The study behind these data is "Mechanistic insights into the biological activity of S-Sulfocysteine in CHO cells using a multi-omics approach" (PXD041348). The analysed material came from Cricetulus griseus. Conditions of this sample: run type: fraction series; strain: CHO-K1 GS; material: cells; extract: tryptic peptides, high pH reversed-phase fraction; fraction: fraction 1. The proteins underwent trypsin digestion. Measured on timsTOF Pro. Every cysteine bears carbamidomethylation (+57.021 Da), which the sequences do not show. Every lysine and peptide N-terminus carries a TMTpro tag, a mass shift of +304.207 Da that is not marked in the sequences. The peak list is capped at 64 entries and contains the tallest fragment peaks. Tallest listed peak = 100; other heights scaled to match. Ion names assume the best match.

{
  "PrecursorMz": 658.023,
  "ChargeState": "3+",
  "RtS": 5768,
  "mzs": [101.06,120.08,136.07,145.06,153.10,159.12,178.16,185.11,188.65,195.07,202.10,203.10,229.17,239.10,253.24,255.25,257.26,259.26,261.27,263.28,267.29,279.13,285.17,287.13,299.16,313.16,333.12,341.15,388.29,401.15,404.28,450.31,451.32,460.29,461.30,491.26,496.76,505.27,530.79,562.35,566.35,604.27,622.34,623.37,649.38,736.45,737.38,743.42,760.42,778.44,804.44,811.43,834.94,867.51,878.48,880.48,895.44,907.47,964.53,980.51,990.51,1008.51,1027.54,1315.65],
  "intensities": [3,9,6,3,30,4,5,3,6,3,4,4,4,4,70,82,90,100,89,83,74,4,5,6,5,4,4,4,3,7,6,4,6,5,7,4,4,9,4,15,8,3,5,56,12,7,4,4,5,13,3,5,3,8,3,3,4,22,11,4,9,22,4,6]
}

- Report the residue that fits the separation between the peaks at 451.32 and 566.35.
  Spacing 115.03 -> aspartate (D), residue mass 115.03.

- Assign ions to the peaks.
  y1 451.32
y2 566.35
y3 623.37
y4 736.45
y5 867.51
y6 964.53
b1 404.28
b2 461.30
b3 562.35
b4 649.38
b5 778.44
b6 907.47
b7 1008.51
b5-H2O 760.42
b7-H2O 990.51
a7 980.51

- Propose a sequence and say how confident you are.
  VGTSEETPMIGDK, probability 0.99

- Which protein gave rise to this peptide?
  peptidylprolyl isomerase (H671_1g3255, A0A061II56), residues 40 to 52 (not unique: other genes encoding it, 1).

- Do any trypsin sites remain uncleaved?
  The peptide contains none.

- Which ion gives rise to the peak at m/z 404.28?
  m/z 404.28 corresponds to b1, i.e. the first residue (V), charge 1+.